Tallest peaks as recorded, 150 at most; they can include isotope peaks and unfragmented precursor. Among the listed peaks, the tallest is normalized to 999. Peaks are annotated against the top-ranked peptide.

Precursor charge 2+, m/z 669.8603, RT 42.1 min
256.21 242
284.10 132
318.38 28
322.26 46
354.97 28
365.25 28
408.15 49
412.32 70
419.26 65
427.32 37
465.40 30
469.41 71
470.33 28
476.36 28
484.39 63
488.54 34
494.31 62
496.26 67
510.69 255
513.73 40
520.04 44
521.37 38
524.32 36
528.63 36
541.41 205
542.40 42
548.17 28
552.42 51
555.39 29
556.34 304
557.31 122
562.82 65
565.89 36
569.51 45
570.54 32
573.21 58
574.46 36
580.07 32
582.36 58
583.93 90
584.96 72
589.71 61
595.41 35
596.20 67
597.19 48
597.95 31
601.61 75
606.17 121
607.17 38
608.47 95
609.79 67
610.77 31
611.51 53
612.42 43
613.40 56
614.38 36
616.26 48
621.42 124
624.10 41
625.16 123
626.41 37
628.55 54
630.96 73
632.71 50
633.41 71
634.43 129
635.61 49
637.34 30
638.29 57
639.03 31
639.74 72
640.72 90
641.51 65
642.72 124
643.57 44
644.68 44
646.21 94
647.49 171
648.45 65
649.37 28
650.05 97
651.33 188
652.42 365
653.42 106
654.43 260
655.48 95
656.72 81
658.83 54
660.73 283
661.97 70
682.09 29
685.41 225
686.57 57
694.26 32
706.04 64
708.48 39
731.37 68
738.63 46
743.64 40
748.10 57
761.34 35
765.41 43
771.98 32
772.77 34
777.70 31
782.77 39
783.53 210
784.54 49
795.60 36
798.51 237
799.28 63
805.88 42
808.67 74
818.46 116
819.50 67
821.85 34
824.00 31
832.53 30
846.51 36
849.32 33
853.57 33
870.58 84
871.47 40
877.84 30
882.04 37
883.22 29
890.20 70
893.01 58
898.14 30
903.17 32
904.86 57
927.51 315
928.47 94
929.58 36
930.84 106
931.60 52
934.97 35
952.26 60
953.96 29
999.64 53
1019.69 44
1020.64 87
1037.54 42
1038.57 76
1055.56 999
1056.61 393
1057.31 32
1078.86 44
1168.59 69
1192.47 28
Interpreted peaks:
256.21 a2
284.10 b2
322.26 y2
412.32 b3
524.32 b4-NH3
541.41 b4
542.40 b4 isotope
556.34 y4
557.31 y4 isotope
654.43 b5
655.48 b5 isotope
660.73 p-H2O^2
685.41 y5
686.57 y5 isotope
783.53 b6
784.54 b6 isotope
798.51 y6
870.58 b7
871.47 b7 isotope
927.51 y7
928.47 y7 isotope
1037.54 y8-H2O
1038.57 y8-NH3
1055.56 y8
1056.61 y8 isotope
What it could be:
- (+57.02)-IIQELESFFR 85%
Precursor error: +6.0 ppm; Intensity explained: 39%; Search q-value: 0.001; Protein's organism: Mycobacterium tuberculosis; Order taken from the database: I1-I2, F9-R10

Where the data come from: Species sampled: Mycobacterium tuberculosis variant bovis BCG. Protease used: trypsin. The peptides were measured on LTQ Orbitrap Velos Pro. Fragments were measured at unit resolution, so match them within 0.5 m/z.